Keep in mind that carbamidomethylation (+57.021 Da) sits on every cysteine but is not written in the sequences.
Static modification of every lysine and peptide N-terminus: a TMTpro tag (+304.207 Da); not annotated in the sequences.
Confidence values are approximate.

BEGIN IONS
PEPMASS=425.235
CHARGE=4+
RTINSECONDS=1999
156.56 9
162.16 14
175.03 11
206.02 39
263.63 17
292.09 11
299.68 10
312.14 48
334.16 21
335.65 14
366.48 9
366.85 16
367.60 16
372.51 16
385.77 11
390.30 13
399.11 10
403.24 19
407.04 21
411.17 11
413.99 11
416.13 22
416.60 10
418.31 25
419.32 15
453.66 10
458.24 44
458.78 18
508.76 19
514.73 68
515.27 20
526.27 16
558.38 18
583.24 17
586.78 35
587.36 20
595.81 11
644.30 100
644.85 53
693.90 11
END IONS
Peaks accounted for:
175.03,y1
206.02,y3(2+)
263.63,y4(2+)
299.68,b2(2+)
312.14,y2
335.65,y6(2+)
411.17,y3
458.24,b5(2+)
514.73,b6(2+)
526.27,y4
558.38,b7(2+)
583.24,y5
586.78,b8(2+)
644.30,b9(2+)
693.90,b10(2+)
Likeliest peptide: HRPGYISGN(+0.98)VHR
Certainty: 0.99
Chemical formula: C68[13C]7H117N23[15N]2O20; Monoisotopic mass: 1696.9082 Da; Backbone bonds with an ion: 8 of 11; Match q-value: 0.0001; Protein's organism: Streptomyces formicae

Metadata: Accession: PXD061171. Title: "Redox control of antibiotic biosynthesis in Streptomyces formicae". The sample material stems from Streptomyces formicae. Recorded for this sample: material: whole-cell biomass; medium: SFM agar; time: 5 days growth. Digestion enzyme: trypsin. Spectra were recorded on Orbitrap Eclipse using CID fragmentation. Expect fragment mass errors of up to 0.5 m/z.